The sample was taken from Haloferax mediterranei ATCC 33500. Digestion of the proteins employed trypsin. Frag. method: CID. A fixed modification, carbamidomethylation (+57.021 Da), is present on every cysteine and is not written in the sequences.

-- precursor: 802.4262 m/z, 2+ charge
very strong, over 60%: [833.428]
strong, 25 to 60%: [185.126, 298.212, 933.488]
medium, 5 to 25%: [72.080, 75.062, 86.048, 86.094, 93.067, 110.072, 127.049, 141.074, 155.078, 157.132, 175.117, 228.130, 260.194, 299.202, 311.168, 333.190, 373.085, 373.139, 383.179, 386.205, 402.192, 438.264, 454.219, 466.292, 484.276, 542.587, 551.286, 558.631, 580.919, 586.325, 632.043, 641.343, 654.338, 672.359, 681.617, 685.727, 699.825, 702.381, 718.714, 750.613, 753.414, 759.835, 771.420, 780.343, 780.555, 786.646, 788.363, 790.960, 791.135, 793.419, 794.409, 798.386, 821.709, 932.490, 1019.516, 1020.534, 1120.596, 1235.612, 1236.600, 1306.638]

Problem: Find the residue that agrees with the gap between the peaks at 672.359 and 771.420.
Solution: The residue mass of valine (V) is 99.068, which matches the gap of 99.061.

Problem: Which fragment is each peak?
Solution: 175.117 is y1 +R, 333.190 is y3 +TG, 551.286 is y5 +FA, 833.428 is y8 +PNA, 932.490 is y9 +V, 1019.516 is y10 +S, 1120.596 is y11 +T, 1235.612 is y12 +D, 1306.638 is y13 +A, 185.126 is b2 +IA, 298.212 is b3 +I, 484.276 is b5 +AD, 672.359 is b7 +TS, 771.420 is b8 +V, 654.338 is b7-H2O, 753.414 is b8-H2O, 157.132 is a2, 793.419 is prec-H2O++, 72.080 is imm V, 86.094 is imm L/I

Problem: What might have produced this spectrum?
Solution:
1. IAIADTSVPNAFATGR 99%

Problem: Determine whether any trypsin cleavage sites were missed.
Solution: The peptide contains none.

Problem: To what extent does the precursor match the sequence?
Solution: We calculate m/z 802.4256, so the error is +0.8 ppm.

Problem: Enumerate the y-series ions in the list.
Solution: y1, y3, y5, y8, y9, y10, y11, y12 and y13.

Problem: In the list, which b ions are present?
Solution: b2, b3, b5, b7 and b8.